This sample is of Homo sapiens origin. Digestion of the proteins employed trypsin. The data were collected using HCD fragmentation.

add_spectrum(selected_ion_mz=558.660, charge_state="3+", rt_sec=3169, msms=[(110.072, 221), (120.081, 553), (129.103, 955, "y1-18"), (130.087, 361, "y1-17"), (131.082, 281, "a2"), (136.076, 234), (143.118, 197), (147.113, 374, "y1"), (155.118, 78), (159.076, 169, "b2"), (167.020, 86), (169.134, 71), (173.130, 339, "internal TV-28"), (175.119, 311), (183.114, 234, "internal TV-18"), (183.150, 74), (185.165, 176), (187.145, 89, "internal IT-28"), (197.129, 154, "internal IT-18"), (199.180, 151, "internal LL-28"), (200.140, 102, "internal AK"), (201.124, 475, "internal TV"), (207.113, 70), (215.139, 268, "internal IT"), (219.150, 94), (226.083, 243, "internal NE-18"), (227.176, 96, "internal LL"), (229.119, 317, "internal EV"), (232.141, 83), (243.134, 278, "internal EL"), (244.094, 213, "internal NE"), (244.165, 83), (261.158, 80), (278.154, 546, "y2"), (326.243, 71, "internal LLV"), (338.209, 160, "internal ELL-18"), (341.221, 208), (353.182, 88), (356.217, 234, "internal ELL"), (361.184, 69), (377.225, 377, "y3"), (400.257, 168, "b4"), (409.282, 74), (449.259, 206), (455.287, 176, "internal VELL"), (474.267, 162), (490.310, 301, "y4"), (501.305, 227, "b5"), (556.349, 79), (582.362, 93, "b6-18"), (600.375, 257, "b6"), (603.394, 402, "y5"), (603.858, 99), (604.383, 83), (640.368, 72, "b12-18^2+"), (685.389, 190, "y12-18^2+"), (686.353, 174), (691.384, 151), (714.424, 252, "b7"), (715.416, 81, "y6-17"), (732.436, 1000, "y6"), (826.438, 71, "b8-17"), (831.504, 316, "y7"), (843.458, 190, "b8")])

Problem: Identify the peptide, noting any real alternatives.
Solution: SAKITVNEVELLVMK
Confidence in the match: 0.90

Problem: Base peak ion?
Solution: It is y6 at m/z 732.436: the last 6 residues (ELLVMK), charge 1+.